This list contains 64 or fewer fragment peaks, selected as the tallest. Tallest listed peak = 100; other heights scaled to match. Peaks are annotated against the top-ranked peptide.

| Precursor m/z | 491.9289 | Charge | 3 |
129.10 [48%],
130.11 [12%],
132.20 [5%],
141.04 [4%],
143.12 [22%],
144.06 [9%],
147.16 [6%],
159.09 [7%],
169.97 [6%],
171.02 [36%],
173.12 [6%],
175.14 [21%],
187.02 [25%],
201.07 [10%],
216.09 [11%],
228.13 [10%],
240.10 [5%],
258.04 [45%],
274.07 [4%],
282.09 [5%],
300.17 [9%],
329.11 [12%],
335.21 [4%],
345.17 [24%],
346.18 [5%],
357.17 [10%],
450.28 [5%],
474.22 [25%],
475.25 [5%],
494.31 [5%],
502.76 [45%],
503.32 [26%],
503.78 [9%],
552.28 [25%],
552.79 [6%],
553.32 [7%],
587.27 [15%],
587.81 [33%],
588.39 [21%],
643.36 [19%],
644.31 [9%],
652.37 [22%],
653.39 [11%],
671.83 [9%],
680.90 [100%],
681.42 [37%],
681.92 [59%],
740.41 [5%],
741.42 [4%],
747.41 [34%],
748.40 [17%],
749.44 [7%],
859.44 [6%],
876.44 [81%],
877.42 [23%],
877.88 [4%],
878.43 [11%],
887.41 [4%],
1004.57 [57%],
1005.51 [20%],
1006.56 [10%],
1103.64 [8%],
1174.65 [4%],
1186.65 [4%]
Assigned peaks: a2 = 143.12, b2 = 171.02, y3++ = 173.12, y1 = 175.14, y2 = 274.07, b3-H2O = 282.09, b3 = 300.17, y3 = 345.17, y4 = 474.22, y4 M+1 = 475.25, y8++ = 502.76, y9++ = 552.28, y5 = 587.27, y10++ = 587.81, y11-H2O++ = 643.36, y11++ = 652.37, y12-H2O++ = 671.83, y12++ = 680.90, y6 = 747.41, y6 M+1 = 748.40, y7 = 876.44, y7 M+1 = 877.42, b8 = 887.41, y8 = 1004.57, y8 M+1 = 1005.51, y9 = 1103.64, y10 = 1174.65
Possible peptides: {"LGEAVKEC[Carbamidomethyl]LEAVR": 0.99}
Elemental formula: C62H108N18O21S | Monoisotopic mass: 1472.7657 Da | Error: -0.6 ppm | Matched intensity: 59% | Backbone bonds with an ion: 12 of 12 | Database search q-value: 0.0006 | Observed mass: 1472.765 Da

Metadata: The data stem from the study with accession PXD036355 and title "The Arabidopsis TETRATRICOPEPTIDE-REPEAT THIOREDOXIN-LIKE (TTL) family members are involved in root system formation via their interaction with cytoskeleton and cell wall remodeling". Material from Arabidopsis thaliana was analysed. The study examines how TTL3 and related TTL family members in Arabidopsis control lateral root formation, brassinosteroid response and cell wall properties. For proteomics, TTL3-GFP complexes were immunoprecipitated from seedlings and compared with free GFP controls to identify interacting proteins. Experimental condition: material: seedlings (2-week-old); extract: anti-GFP immunoprecipitate. The peptides result from digestion with trypsin. The instrument in this experiment was Orbitrap Fusion. Fragments were measured at unit resolution, so match them within 0.5 m/z.